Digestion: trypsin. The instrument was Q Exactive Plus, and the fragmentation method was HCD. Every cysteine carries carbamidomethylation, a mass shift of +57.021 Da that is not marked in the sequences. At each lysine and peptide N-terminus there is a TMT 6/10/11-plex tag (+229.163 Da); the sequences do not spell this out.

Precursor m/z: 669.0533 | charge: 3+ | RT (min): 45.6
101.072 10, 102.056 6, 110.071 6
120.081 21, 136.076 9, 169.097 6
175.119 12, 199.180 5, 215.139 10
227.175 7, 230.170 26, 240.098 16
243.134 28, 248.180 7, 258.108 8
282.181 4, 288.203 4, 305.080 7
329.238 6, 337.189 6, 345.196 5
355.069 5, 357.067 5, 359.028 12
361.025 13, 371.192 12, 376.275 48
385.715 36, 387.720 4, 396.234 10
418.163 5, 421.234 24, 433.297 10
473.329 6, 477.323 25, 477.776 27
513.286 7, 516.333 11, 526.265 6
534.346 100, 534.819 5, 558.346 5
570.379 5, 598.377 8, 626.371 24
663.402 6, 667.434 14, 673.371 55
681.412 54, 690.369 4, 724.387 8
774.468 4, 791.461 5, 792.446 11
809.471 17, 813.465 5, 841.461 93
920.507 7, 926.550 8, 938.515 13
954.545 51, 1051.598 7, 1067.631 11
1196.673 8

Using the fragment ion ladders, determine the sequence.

A precursor at m/z 669.0533 with charge 3+ means a neutral mass of 2004.138 Da.

y ladder (C-terminus first), start = water + proton (19.018):
y1 376.275: +357.257 = K(+229.16)
y2 477.323: +101.048 = T
y3 534.346: +57.023 = G
y4 681.412: +147.066 = F
y5 809.471: +128.059 = Q
y6 938.515: +129.044 = E
y7 1051.598: +113.083 = L/I
Spacing between the final y ion and MH+: 953.55 = a gap, not read here

b-ion series, N-terminus onward, starting at 1.007 (a proton):
b1 329.238: +328.231 = V with the terminal +229.16
b3 558.346: +229.108 = tentatively Q + T, order unknown
b4 673.371: +115.025 = D
b6 841.461: +168.090 = tentatively A + P, order unknown
b7 954.545: +113.084 = L/I
b8 1067.631: +113.086 = L/I
b9 1196.673: +129.042 = E

Combined: V[229.108]D[168.090]LLEQFGTK. These steps give only the mass of each gap. Each L may be isoleucine.

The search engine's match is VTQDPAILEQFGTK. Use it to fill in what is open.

The gap of 229.108 is TQ, calculated 229.106.
The gap of 168.090 is PA, calculated 168.090.
Total: 2004.130 Da calculated, 2004.138 Da from the precursor.

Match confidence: 0.99
Interpreted peaks: 101.072 -> Imm-Q; 102.056 -> Imm-E; 120.081 -> Imm-F; 169.097 -> int(PA); 199.180 -> int(IL-28); 215.139 -> int(LE-28); 227.175 -> int(IL); 230.170 -> whole tag; 240.098 -> int(EQ-18); 243.134 -> int(LE); 258.108 -> int(EQ); 282.181 -> int(PAI); 329.238 -> b1; 371.192 -> int(LEQ); 376.275 -> y1; 396.234 -> y5-18^2; 477.323 -> y2; 516.333 -> y3-18; 534.346 -> y3; 558.346 -> b3; 663.402 -> y4-18; 673.371 -> b4; 681.412 -> y4; 791.461 -> y5-18; 792.446 -> y5-17; 809.471 -> y5; 813.465 -> a6; 841.461 -> b6; 920.507 -> y6-18; 926.550 -> a7; 938.515 -> y6; 954.545 -> b7; 1051.598 -> y7; 1067.631 -> b8; 1196.673 -> b9